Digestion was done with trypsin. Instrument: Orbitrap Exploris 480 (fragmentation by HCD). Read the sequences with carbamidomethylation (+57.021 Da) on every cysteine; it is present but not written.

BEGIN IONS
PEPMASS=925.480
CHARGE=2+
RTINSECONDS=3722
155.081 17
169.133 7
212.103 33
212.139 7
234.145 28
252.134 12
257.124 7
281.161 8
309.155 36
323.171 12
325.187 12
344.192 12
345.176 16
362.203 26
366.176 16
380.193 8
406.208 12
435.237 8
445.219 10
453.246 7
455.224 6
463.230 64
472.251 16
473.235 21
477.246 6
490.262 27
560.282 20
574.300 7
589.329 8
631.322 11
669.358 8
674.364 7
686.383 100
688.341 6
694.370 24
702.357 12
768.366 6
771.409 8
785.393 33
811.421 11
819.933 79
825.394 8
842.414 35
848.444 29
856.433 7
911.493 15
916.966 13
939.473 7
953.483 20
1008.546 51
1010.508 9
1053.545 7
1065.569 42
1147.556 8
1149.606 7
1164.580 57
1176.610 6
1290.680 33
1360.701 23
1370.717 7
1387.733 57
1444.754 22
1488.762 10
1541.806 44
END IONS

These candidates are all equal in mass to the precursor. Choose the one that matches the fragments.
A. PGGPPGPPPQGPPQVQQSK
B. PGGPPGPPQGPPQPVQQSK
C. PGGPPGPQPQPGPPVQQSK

Final answer: B, PGGPPGPPQGPPQPVQQSK.

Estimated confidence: 0.99
Fragment annotation: y6 at 686.383, y16 2+ at 819.933, b6 at 463.230, y13 at 1387.733, b13 at 1164.580, y9 at 1008.546, y15 at 1541.806, y10 at 1065.569, b4 at 309.155, b10 at 842.414, b9 at 785.393, b3 at 212.103, y12 at 1290.680, y17 2+ at 848.444, y2 at 234.145, y4 at 490.262, y3 at 362.203, y13 2+ at 694.370, b15 at 1360.701, y14 at 1444.754, y4-NH3 at 473.235, b7 at 560.282, b2 at 155.081, y3-NH3 at 345.176, y4-H2O at 472.251, y8 at 911.493, precursor-NH3 2+ at 916.966, int(QPV) at 325.187, int(PPQ) at 323.171, y3-H2O at 344.192, int(GPP) at 252.134, b5 at 406.208, y16-NH3 2+ at 811.421, b16 at 1488.762, b6-H2O at 445.219, y15 2+ at 771.409, b10-NH3 at 825.394, b13-NH3 at 1147.556, y5 at 589.329, y6-NH3 at 669.358, int(GPPQ) at 380.193, a4 at 281.161, a6 at 435.237, int(QPVQ) at 453.246, int(QQ) at 257.124, int(PPGPPQ) at 574.300, b11 at 939.473, y13-NH3 at 1370.717, b9-NH3 at 768.366, y11-NH3 at 1176.610, int(PGPPQ) at 477.246